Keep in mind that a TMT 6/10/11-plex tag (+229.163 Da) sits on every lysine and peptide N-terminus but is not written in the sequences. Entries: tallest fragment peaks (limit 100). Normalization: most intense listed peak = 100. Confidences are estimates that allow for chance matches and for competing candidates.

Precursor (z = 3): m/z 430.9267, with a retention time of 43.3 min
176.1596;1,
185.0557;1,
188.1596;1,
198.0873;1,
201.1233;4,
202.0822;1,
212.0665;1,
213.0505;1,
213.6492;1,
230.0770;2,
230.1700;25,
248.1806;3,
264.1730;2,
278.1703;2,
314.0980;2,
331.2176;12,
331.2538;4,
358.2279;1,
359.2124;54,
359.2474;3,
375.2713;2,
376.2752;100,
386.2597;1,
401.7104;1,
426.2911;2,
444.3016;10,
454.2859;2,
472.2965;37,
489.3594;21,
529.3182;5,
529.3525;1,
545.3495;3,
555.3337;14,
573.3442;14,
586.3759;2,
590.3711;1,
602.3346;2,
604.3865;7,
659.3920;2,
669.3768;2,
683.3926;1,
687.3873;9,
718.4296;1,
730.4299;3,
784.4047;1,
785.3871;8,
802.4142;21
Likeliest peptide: ELTNDLK
Conf.: very strong, 99%
Modifications: only the fixed ones; Formula: C51[13C]8H101N11[15N]2O18; Theoretical neutral mass: 1289.7597 Da; Error: -1.1 ppm; Matched intensity: 88%; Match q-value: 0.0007
Fragment assignments: y1 = 376.2752 | b1 = 359.2124 | b2 = 472.2965 | intact tag = 230.1700 | y2 = 489.3594 | b5 = 802.4142 | b3-H2O = 555.3337 | b3 = 573.3442 | a1 = 331.2176 | a2 = 444.3016 | b4 = 687.3873 | b5-NH3 = 785.3871 | y3 = 604.3865 | a3 = 545.3495 | y1-NH3 = 359.2474 | a4 = 659.3920 | int(ND) = 230.0770 | b2-H2O = 454.2859 | b4-H2O = 669.3768 | y3-H2O = 586.3759 | b5-H2O = 784.4047 | y4 = 718.4296 | int(ND-CO) = 202.0822

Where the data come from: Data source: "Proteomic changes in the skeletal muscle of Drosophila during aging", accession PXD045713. The origin of the sample is Drosophila melanogaster. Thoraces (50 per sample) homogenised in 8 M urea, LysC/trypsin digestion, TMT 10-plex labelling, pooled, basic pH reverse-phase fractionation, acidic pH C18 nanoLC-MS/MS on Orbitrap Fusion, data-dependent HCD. Sample conditions: run type: fraction series; strain: w1118; material: thorax (skeletal muscle), male; mixed conditions: age 1 week and 8 weeks; fraction: 11. The digesting enzyme was trypsin. Instrument used: Orbitrap Fusion. Fragmentation used: HCD.